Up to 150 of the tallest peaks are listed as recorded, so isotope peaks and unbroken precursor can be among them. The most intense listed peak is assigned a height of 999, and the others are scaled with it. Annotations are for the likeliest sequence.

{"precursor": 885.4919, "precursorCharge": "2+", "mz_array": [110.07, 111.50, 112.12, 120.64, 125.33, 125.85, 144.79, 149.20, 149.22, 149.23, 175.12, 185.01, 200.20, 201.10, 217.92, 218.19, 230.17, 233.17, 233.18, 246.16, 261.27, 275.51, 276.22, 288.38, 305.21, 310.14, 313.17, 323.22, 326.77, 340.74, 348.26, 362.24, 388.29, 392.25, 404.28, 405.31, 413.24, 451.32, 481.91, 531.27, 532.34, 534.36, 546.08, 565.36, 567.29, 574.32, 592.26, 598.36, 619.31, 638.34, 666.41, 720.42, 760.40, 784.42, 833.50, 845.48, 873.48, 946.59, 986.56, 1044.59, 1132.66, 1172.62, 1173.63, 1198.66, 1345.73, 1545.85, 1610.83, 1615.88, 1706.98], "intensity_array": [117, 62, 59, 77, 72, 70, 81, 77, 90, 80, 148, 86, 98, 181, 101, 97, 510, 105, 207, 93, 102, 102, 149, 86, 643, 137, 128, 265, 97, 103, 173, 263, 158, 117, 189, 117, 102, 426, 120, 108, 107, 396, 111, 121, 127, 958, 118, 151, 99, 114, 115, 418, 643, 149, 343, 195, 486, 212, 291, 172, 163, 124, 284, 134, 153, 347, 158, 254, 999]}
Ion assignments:
y1 +K(tmtpro)	451.32
y2 +M(ox)	598.36
y4 +GE	784.42
b1 +(tmtpro)-G	362.24
b3 +PD	574.32
b4 +W	760.40
b5 +I	873.48
b6 +L	986.56
b8 +GE	1172.62
y2-CH4SO	534.36
y4-CH4SO	720.42
y5-CH4SO	833.50
y6-CH4SO	946.59
y7-CH4SO	1132.66
a5	845.48
internal ILGE	413.24
tag ion	305.21
Candidates, best first: {"(tmtpro)-GPDWILGEM(ox)K(tmtpro)": "99%"}
Modified residues: a TMTpro tag on the N-terminus, oxidation on M9 and a TMTpro tag on K10; Elemental formula: C68[13C]14H130N14[15N]4O22S; Cleavages seen: 7 of 9; Protein: NADH dehydrogenase [ubiquinone] flavoprotein 1, mitochondrial (Ndufv1, Q91YT0); Species: Mus musculus; Neutral mass: 1768.969 Da

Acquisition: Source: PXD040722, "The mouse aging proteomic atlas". The sample derives from Mus musculus. Protease used: trypsin. The instrument was Orbitrap Fusion Lumos.